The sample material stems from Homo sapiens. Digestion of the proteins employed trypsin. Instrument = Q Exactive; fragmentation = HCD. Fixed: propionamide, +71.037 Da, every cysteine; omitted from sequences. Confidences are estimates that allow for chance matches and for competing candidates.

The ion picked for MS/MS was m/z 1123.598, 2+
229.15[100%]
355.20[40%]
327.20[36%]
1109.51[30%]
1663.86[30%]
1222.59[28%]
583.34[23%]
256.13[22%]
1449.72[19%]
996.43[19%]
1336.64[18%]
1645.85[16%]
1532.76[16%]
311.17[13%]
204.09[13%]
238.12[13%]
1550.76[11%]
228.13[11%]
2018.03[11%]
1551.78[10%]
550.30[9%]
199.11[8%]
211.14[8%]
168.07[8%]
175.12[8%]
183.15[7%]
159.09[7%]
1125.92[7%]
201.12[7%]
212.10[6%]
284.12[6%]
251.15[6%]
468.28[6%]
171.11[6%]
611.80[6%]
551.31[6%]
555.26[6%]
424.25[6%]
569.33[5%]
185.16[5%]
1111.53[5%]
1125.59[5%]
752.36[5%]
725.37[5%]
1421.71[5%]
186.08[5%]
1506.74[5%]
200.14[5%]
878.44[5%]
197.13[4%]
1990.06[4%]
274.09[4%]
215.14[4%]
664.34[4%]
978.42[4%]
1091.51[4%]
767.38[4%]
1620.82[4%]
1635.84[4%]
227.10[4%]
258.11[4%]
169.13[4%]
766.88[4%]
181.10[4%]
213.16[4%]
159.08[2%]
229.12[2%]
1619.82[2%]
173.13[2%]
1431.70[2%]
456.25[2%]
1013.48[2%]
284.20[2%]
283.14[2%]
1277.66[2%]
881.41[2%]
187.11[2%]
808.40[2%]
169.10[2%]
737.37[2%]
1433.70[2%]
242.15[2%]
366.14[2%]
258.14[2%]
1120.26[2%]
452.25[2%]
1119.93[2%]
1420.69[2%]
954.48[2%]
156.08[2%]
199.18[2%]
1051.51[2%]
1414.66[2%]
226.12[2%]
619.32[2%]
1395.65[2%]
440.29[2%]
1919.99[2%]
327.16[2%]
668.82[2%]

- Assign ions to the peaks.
  y2 +PI 229.15, y6 583.34, b2 +HL 251.15, b5 +EGI 550.30, b7 +SD 752.36, b9 +ED 996.43, b10 +I 1109.51, b10^2+ 555.26, b11 +I 1222.59, b11^2+ 611.80, b12 +N 1336.64, b12^2+ 668.82, b13 +I 1449.72, b13^2+ 725.37, b14 +T 1550.76, b15 +L 1663.86, b19 2018.03, y2-H2O 211.14, y5-H2O 468.28, b6-H2O 619.32, b9-H2O 978.42, b10-H2O 1091.51, b13-H2O 1431.70, b14-H2O 1532.76, b14-H2O^2+ 766.88, b14-NH3^2+ 767.38, b15-H2O 1645.85, int TG 159.08, int VP-CO 169.13, int GI 171.11, int IS-CO 173.13, int PT-H2O 181.10, int VP 197.13, int PT 199.11, int IN-CO 200.14, int IS 201.12, int IT 215.14, int IN 228.13, int DI 229.12, int PTG-H2O 238.12, int PTG 256.13, int GIS 258.14, int PTGV 355.20, int PTGVP 452.25, int DIIN 456.25

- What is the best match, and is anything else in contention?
  HLEGISDEDIINITLPTGVPI (almost certain)

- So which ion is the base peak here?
  The peak at m/z 229.15 is y2: the last 2 residues (PI), charge 1+.

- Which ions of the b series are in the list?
  b2, b5, b7, b9, b10, b11, b12, b13, b14, b15 and b19.

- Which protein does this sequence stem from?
  Bisphosphoglycerate mutase (BPGM, P07738), residues 198 to 218.